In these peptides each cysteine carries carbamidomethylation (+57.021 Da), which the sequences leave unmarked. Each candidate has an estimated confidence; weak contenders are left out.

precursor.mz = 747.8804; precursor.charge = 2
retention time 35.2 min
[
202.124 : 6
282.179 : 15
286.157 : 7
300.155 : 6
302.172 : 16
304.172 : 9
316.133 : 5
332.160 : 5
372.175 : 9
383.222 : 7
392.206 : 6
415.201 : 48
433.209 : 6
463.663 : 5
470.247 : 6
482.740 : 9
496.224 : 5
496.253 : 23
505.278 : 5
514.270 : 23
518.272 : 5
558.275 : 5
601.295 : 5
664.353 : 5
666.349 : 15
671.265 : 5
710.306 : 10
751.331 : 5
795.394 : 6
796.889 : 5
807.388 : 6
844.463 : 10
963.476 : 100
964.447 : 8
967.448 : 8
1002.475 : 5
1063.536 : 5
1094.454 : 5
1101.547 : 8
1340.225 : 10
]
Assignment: MTVTVPAEWAPHR
Estimated confidence: fairly confident, 90%
Modified residues: none
Error: +0.9 ppm
Matched intensity: 52%
Bond coverage: 5 of 12
Protein match: Porphyromonas-type peptidyl-arginine deiminase (CCNA_00211, A0A0H3C5E1)
Species: Caulobacter vibrioides
Measured neutral mass: 1493.746 Da
Peaks accounted for:
- int TVT, 302.172
- a3+, 304.172
- b3+, 332.160
- y3-NH3+, 392.206
- b4-H2O+, 415.201
- b4+, 433.209
- b5-H2O+, 514.270
- y5+, 666.349
- y6+, 795.394
- y8+, 963.476

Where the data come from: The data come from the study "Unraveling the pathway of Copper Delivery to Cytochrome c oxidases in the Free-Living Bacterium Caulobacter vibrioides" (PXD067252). The sample was taken from Caulobacter vibrioides NA1000. Conditions of this sample: strain: NA1000; material: whole cells. Protease for the digest: trypsin. Spectrometer: timsTOF Pro.